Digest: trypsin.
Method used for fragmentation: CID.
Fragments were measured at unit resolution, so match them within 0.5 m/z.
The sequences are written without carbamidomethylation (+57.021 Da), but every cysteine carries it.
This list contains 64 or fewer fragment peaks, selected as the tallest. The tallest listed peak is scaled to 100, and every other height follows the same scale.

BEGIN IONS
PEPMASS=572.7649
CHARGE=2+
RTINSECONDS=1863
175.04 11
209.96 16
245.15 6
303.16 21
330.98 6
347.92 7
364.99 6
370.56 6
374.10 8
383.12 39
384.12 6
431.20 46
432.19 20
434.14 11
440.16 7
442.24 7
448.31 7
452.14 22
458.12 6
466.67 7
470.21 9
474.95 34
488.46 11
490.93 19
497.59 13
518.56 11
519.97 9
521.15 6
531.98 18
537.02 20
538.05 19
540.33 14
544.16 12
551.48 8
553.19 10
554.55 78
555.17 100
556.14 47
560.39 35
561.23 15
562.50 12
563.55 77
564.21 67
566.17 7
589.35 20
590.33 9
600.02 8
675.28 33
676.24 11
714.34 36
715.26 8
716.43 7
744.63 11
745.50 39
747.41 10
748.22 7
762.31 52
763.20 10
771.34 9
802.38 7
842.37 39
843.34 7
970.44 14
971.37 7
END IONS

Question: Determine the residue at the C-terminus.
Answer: The residue is arginine (R).

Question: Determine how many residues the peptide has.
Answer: 11 residues long.

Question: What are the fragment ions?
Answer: 175.04 = y1, 303.16 = y2, 374.10 = y3, 383.12 = b4, 384.12 = b4+i, 431.20 = y4, 442.24 = a5, 452.14 = b5-H2O, 470.21 = b5, 560.39 = y5, 561.23 = y5+i, 563.55 = prec-H2O^2, 675.28 = y6, 676.24 = y6+i, 714.34 = b7, 715.26 = b7+i, 762.31 = y7, 763.20 = y7+i, 771.34 = b8, 842.37 = b9, 843.34 = b9+i, 970.44 = b10, 971.37 = b10+i

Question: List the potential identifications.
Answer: [-17.0265]-QGLTSDEGAQR
Probability correct: 99%
Alternatives: nothing close

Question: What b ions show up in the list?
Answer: b4, b5, b7, b8, b9 and b10.

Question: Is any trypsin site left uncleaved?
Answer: There are none.

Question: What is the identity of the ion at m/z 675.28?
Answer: The ion observed at m/z 675.28 is y6. It represents the last 6 residues (DEGAQR), charge 1+.